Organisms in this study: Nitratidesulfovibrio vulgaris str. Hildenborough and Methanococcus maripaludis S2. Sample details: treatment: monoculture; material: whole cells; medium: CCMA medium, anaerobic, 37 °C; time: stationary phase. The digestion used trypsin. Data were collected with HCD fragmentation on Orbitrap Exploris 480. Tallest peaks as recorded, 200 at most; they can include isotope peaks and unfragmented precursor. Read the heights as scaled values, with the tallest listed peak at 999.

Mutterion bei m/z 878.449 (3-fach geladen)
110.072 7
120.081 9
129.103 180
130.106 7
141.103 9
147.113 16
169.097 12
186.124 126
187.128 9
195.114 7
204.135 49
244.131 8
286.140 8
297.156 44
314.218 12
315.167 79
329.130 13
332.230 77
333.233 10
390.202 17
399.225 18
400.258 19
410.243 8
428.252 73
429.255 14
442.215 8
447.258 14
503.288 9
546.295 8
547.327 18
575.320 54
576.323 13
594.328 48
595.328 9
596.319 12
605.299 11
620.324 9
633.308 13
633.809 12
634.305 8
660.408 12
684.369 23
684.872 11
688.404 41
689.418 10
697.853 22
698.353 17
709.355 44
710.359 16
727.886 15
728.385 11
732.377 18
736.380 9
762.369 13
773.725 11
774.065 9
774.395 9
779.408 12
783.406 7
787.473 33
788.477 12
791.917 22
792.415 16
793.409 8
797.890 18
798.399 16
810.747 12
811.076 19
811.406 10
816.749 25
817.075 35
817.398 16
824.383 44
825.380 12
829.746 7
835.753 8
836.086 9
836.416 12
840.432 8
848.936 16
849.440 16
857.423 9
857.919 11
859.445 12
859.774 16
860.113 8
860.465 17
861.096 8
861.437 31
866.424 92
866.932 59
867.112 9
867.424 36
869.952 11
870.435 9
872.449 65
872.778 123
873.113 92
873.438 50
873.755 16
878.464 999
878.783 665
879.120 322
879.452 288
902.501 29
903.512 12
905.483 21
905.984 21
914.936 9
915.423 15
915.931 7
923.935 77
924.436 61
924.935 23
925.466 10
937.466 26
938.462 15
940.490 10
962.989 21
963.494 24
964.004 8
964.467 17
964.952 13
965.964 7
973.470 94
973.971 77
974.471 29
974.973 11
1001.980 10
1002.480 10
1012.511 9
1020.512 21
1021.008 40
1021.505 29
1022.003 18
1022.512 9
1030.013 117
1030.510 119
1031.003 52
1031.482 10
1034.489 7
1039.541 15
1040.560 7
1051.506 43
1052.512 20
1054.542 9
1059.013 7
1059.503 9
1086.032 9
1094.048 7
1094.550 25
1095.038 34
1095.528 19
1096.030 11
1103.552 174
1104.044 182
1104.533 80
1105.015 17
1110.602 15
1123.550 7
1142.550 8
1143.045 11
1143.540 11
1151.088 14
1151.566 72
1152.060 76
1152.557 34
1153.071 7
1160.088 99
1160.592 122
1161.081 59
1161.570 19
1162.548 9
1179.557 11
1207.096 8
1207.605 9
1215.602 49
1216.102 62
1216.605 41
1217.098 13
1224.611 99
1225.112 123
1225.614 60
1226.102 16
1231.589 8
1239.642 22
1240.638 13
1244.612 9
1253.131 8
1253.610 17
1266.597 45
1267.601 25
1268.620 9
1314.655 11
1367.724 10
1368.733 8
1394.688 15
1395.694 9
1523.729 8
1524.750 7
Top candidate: GKELFLVDHAEKSQNLDDFDKGK
Match probability: 99%
Molecular formula: C116H181N31O39; Share of listed intensity explained: 58%; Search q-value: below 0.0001; Protein: inorganic diphosphatase (ppaC, Q6M0Q0); Protein's organism: Methanococcus maripaludis
Ions assigned: y19^2 iso1 = 1104.044; y1-18 = 129.103; y19^2 = 1103.552; b2 = 186.124; precursor-17^3 = 872.778; y21^2 iso1 = 1225.112; y20^2 iso1 = 1160.592; y18^2 iso1 = 1030.510; y18^2 = 1030.013; y20^2 = 1160.088; y21^2 = 1224.611; y17^2 = 973.470; precursor-17^3 iso1 = 873.113; y15^2 = 866.424; b3 = 315.167; y17^2 iso1 = 973.971; y3 = 332.230; y16^2 = 923.935; b20^2 iso1 = 1152.060; b4 = 428.252; b20^2 = 1151.566; precursor-18^3 = 872.449; b21^2 iso1 = 1216.102; y16^2 iso1 = 924.436; y21^2 iso2 = 1225.614; y15^2 iso1 = 866.932; b5 = 575.320; y2 = 204.135; b21^2 = 1215.602; y5 = 594.328; y11 = 1266.597; y6 = 709.355; b3-18 = 297.156; y7 = 824.383; y9 = 1051.506; b6 = 688.404; b21^2 iso2 = 1216.605; y18-18^2 = 1021.008; y19-17^2 = 1095.038; b20^2 iso2 = 1152.557; b7 = 787.473; y18-18^2 iso1 = 1021.505; b8 = 902.501; y17^2 iso2 = 974.471; y8 = 937.466; y19-18^2 = 1094.550; y11 iso1 = 1267.601; b17^2 iso1 = 963.494; y16^2 iso2 = 924.935; b12^2 = 684.369; b11 = 1239.642; b14^2 = 791.917; y12^2 = 697.853; b18^2 = 1020.512; b17^2 = 962.989; b16^2 iso1 = 905.984; b16^2 = 905.483; y9 iso1 = 1052.512; a4 = 400.258; a5 = 547.327; y18-18^2 iso2 = 1022.003; y14^2 = 797.890; y17-18^2 = 964.467; int. ELF = 390.202; y12^2 iso1 = 698.353; b15^2 = 848.936; y22^3 iso1 = 859.774; y1 = 147.113; y14^2 iso1 = 798.399; b15^2 iso1 = 849.440; y6 iso1 = 710.359; b14^2 iso1 = 792.415; b13^2 = 727.886; y12 = 1394.688; y16-17^2 = 915.423; b10 = 1110.602; y8 iso1 = 938.462; y20-18^2 = 1151.088; b4 iso1 = 429.255; y4 = 447.258; y17-17^2 = 964.952; b11 iso1 = 1240.638; b5 iso1 = 576.323; y13^2 = 762.369; b21^2 iso3 = 1217.098; y22^3 = 859.445; a6 = 660.408; b2-17 = 169.097; b7 iso1 = 788.477; b8 iso1 = 903.512; y3-18 = 314.218; y7 iso1 = 825.380; y15-17^2 = 857.919; b13^2 iso1 = 728.385; b12^2 iso1 = 684.872; y20^3 = 773.725; y17^2 iso3 = 974.973; b20-18^2 iso2 = 1143.540; y10 = 1179.557; b20-18^2 iso1 = 1143.045; b12 = 1367.724; y3 iso1 = 333.233; y20^3 iso2 = 774.395; b2 iso1 = 187.128; y10-17 = 1162.548; y16-18^2 = 914.936; b11^2 = 620.324; int. ELFL = 503.288; y12 iso1 = 1395.694; imm. F = 120.081; b21-17^2 iso1 = 1207.605; y18-18^2 iso3 = 1022.512; y5 iso1 = 595.328; y20^3 iso1 = 774.065; y15-18^2 = 857.423; b21-17^2 = 1207.096; y22^3 iso2 = 860.113; int. DK = 244.131; b17^2 iso2 = 964.004; b20-18^2 = 1142.550; y13 = 1523.729; b4-18 = 410.243; b12 iso1 = 1368.733; b15-17^2 = 840.432; imm. H = 110.072; b14-17^2 = 783.406; b19^2 = 1094.048; y1-18 iso1 = 130.106; y16-17^2 iso1 = 915.931; y9-17 = 1034.489